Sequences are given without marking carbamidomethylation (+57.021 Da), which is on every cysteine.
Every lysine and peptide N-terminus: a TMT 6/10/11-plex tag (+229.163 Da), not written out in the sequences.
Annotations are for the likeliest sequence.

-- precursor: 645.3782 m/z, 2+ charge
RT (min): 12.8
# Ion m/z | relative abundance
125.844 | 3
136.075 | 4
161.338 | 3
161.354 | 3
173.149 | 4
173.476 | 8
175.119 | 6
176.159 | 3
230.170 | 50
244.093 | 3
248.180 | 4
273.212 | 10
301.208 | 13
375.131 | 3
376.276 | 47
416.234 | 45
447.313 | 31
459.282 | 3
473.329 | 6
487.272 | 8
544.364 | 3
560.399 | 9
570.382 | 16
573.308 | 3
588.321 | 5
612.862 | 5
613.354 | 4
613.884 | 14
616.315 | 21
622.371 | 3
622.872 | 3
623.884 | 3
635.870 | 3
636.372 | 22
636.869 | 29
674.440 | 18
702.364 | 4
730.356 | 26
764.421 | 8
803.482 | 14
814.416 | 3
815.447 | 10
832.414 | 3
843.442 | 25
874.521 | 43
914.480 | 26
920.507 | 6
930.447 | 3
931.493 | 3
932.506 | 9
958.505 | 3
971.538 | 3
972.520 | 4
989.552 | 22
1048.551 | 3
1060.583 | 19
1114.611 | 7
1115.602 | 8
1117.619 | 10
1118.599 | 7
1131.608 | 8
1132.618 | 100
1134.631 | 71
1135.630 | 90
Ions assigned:
mz,ion
376.276,y1 +K
447.313,y2 +A
560.399,y3 +L
674.440,y4 +N
803.482,y5 +E
874.521,y6 +A
989.552,y7 +D
301.208,b1 +A
416.234,b2 +D
487.272,b3 +A
616.315,b4 +E
730.356,b5 +N
843.442,b6 +L
914.480,b7 +A
971.538,y7-H2O
972.520,y7-NH3
273.212,a1
459.282,a3
588.321,a4
702.364,a5
815.447,a6
636.372,precursor-H2O(2+)
636.869,precursor-NH3(2+)
244.093,int(EN)
230.170,tag ion
Match: ADAENLAK - 99%
Modified residues: only the fixed ones | Calculated monoisotopic mass: 1288.7393 Da | Intensity explained: 51% | Backbone bonds with an ion: 7 of 7 | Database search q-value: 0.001 | Species: Chlamydomonas reinhardtii | Observed mass: 1288.742 Da

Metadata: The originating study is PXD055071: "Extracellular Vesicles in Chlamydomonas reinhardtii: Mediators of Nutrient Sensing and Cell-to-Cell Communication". The biological source of the sample is Chlamydomonas reinhardtii. Experimental condition: material: extracellular vesicles from culture medium. The digesting enzyme was trypsin. The peptide ions were fragmented by HCD; the mass spectrometer was Orbitrap Fusion.